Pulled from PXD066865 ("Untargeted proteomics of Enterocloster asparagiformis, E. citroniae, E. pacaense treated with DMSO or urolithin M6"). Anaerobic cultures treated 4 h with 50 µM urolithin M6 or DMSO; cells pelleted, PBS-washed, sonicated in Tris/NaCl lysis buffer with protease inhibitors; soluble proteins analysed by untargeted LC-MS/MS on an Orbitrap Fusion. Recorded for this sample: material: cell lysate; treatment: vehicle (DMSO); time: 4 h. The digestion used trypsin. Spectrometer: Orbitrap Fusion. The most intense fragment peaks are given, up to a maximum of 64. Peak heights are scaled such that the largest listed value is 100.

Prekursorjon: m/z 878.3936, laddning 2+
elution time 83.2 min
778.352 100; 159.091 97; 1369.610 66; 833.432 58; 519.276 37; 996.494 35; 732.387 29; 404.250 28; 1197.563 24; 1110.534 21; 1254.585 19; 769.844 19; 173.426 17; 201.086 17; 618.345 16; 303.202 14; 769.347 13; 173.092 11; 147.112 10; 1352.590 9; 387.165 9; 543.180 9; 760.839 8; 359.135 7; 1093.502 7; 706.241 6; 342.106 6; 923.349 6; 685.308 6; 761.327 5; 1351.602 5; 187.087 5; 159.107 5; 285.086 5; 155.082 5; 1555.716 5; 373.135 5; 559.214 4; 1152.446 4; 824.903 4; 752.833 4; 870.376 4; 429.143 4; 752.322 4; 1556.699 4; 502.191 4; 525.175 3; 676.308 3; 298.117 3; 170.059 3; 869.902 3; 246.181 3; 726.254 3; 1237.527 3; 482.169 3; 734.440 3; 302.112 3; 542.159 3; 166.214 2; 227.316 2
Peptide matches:
#1 AEWN[Deamidated]GSNYTNVDTGVK	secure
Mods: deamidation on N4
Precursor error: -1.2 ppm
Bond coverage: 14 of 15
From protein: DUF3798 domain-containing protein (CLOSTASPAR_02143, C0CYR6)
Protein positions: 213-228
Taxon: [Clostridium] asparagiforme
Precursor neutral mass: 1754.773 Da
Stretches of unproven order: A1-E2
Annotation: 778.352 = y14^2; 159.091 = imm(W); 1369.610 = y13; 833.432 = y8; 519.276 = y5; 996.494 = y9; 732.387 = y7; 404.250 = y4; 1197.563 = y11; 1110.534 = y10; 1254.585 = y12; 769.844 = y14-NH3^2; 201.086 = b2; 618.345 = y6; 303.202 = y3; 769.347 = y14-H2O^2; 173.092 = a2; 147.112 = y1; 1352.590 = y13-NH3; 387.165 = b3; 359.135 = internal WN[Deamidated]G; 1093.502 = y10-NH3; 923.349 = b8; 685.308 = y13^2; 1351.602 = y13-H2O; 559.214 = b5; 502.191 = b4; 676.308 = y13-H2O^2; 246.181 = y2; 302.112 = internal WN[Deamidated]